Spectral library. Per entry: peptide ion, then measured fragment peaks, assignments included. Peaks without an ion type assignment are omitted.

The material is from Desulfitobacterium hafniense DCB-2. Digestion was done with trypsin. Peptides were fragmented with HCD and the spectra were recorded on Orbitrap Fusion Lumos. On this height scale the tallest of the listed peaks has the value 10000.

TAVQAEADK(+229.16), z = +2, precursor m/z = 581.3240
	101.0716[1329] "imm. Q"
	102.0556[973] "imm. E"
	145.0981[5049] "a2"
	155.0826[1492] "b2-H2O"
	172.1092[651] "int QA-CO"
	173.0932[7368] "b2"
	183.0775[1097] "int AE-H2O"
	200.1043[1042] "int QA"
	201.0883[869] "int AE"
	228.1358[3657] "int VQ"
	230.1718[5254] "cleaved tag"
	272.1624[1674] "b3"
	299.1735[1116] "int AVQ"
	329.1478[801] "int QAE"
	376.2785[10000] "y1"
	436.7404[1676] "y6-H2O²⁺"
	491.3064[4680] "y2"
	562.3438[7632] "y3"
	673.3770[1337] "y4-H2O"
	691.3875[6274] "y4"
	762.4249[8525] "y5"
	873.4579[2389] "y6-NH3"
	890.4846[2197] "y6"
	989.5576[636] "y7"
Match probability: 99%